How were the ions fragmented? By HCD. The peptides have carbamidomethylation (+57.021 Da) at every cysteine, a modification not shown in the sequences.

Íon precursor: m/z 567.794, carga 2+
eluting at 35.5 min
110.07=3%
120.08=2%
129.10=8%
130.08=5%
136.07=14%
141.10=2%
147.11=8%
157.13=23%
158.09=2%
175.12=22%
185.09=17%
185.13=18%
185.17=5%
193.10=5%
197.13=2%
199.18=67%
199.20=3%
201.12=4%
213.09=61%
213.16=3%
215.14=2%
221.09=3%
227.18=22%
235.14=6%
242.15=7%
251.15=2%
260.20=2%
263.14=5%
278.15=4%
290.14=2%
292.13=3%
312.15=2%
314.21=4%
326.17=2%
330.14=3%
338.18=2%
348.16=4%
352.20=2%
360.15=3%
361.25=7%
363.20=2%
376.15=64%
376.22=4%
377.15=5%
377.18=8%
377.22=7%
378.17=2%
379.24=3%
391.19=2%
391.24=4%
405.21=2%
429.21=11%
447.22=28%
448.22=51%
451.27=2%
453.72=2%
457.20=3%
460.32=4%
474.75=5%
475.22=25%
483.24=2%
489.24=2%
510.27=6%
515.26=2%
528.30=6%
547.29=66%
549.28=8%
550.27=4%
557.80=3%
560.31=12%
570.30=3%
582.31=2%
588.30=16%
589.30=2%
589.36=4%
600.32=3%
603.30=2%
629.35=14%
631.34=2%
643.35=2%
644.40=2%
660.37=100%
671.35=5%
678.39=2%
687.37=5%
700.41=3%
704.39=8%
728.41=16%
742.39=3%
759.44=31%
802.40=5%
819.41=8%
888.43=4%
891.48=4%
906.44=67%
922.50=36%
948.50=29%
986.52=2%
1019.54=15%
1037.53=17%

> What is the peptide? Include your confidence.
1. PDYVLVASDR [99%]

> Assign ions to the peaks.
Y immonium: 136.07
y1-NH3: 158.09
y1: 175.12
a2: 185.09
VL-CO internal: 185.17
b2: 213.09
VL internal: 213.16
YV-CO internal: 235.14
YV internal: 263.14
y2: 290.14
a3: 348.16
y3-NH3: 360.15
b3: 376.15
y3: 377.18
DYV internal: 378.17
a4: 447.22
y4: 448.22
b4: 475.22
y5: 547.29
a5: 560.31
b5-H2O: 570.30
b5: 588.30
y6: 660.37
b6: 687.37
y7: 759.44
y8: 922.50
y9: 1037.53

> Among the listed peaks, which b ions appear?
b2, b3, b4, b5 and b6.

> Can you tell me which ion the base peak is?
Identity of m/z 660.37: y6 - the last 6 residues (LVASDR), charge 1+.